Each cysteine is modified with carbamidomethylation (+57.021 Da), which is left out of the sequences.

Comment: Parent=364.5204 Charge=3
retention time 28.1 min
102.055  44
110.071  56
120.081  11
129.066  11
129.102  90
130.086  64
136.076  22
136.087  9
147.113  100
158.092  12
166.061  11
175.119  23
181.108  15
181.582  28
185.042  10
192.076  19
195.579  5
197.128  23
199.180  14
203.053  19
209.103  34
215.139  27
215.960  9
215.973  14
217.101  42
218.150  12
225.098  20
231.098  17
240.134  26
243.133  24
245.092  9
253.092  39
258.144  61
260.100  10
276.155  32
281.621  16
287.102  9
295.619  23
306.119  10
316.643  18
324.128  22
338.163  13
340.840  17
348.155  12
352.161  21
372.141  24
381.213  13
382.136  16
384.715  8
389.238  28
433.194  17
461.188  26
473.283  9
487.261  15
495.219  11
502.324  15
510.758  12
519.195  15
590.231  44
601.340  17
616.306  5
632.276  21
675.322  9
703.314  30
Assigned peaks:
imm. E 102.055
imm. H 110.071
y1-H2O 129.102
y1-NH3 130.086
y1 147.113
a2 181.108
b2 209.103
internal Q[+0.9840]L-CO 215.139
internal HD-CO 225.098
b4 2+ 231.098
internal Q[+0.9840]L 243.133
internal HD 253.092
y2-H2O 258.144
y2 276.155
b5-NH3 2+ 287.102
b5 2+ 295.619
b3-H2O 306.119
b3 324.128
y8 3+ 340.840
b6 2+ 352.161
internal DHQ[+0.9840] 382.136
y6 2+ 384.715
y3 389.238
a4 433.194
b4 461.188
internal DHQ[+0.9840]L 495.219
y4 502.324
y8 2+ 510.758
internal HDHQ[+0.9840] 519.195
b5 590.231
a6 675.322
b6 703.314
Candidates: {"AHDHQ[+0.9840]LIEK": "confident"}
Mods: deamidation on Q5
Mass error: -1.2 ppm
Share of listed intensity explained: 66%
Bond coverage: 8 of 8
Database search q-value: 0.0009
Precursor neutral mass: 1090.539 Da
Order taken from the database: none

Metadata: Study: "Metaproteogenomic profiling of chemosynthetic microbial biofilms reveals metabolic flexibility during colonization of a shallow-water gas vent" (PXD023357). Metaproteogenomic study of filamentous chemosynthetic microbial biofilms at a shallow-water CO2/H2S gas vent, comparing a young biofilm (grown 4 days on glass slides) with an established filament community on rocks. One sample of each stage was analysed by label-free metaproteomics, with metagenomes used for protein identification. The sample: organism: microbial mat metagenome (Epsilon- and Gammaproteobacteria); material: filamentous microbial biofilm; setting: shallow-water marine gas vent, about 3 m depth; extract: total protein, Laemmli buffer and urea, in-gel trypsin digest; method: label-free nanoLC-MS/MS, C18, Q Exactive HF, data-dependent acquisition. Peptides were produced with trypsin as the protease.